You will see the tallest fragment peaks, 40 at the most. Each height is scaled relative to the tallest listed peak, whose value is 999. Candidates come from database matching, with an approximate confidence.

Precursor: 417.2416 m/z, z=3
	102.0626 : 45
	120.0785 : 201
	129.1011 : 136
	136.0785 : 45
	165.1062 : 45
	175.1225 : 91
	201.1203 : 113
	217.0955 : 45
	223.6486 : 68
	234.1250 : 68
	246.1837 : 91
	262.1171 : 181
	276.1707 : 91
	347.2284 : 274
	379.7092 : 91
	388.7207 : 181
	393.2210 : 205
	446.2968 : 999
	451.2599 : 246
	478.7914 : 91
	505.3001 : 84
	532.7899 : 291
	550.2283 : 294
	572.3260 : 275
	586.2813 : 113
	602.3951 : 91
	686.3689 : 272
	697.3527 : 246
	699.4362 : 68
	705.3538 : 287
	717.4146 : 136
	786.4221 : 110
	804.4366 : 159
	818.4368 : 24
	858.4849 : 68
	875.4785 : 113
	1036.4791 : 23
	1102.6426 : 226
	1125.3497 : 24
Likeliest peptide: FKVGTDGVVTVK
Reliability: 99%
Elemental formula: C57H96N14O17
Calculated mass: 1248.7078 Da
Error: -3.8 ppm
Cleavages seen: 9 of 11
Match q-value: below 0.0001
Neutral mass: 1248.703 Da
Residues whose order the peaks leave open: G4-T5, V11-K12
Assigned peaks:
446.2968 y(4)
705.3538 b(7)
347.2284 y(3)
1102.6426 y(11)
120.0785 imm F
804.4366 b(8)
129.1011 y(1)-H2O
717.4146 y(7)
875.4785 y(9)
786.4221 b(8)-H2O
246.1837 y(2)
276.1707 b(2)
602.3951 y(6)
223.6486 y(4)++

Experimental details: The specimen is from Sus scrofa domesticus. Sample conditions: material: spermatozoa. Digestion protease: trypsin. The mass spectrometer was TripleTOF 5600.